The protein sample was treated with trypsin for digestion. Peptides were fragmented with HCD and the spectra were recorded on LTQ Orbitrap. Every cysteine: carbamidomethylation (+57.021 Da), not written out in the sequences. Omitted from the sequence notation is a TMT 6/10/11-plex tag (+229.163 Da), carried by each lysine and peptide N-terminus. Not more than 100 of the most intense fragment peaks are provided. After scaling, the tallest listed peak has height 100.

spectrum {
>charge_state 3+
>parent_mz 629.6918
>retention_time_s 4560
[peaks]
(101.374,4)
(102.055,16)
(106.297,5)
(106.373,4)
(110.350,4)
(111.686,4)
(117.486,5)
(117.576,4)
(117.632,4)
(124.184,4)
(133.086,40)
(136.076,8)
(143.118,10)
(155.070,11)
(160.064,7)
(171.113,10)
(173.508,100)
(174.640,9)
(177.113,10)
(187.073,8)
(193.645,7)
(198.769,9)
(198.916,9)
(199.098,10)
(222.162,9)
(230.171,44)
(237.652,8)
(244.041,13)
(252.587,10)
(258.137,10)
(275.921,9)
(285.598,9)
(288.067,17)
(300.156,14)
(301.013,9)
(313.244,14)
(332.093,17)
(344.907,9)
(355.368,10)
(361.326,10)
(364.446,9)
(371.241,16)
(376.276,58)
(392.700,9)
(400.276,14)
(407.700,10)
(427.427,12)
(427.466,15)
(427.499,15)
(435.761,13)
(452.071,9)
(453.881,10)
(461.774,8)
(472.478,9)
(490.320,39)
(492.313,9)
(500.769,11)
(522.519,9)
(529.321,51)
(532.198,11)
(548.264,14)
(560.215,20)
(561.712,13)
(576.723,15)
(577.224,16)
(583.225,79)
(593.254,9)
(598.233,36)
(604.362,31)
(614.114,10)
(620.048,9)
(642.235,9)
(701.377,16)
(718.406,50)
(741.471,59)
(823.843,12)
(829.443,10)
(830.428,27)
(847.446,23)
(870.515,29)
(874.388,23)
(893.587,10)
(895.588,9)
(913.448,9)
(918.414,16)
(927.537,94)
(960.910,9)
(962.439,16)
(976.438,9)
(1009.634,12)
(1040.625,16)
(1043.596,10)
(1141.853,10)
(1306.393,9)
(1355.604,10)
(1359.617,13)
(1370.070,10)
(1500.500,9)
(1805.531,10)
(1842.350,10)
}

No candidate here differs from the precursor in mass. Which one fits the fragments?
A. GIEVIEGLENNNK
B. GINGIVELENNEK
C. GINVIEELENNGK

Selected: A, GIEVIEGLENNNK. Matched fragment ions of the b and y series: 11 for A, 2 for B and 2 for C.

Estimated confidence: 0.99
Peak identities:
E immonium	102.055
tag ion	230.171
int IEG	300.156
y(1)	376.276
b(2)	400.276
y(2)	490.320
y(7)-NH3(2+)	500.769
b(3)	529.321
y(3)	604.362
y(4)-NH3	701.377
y(4)	718.406
b(5)	741.471
y(5)-H2O	829.443
y(5)-NH3	830.428
y(5)	847.446
b(6)	870.515
b(7)	927.537
b(8)	1040.625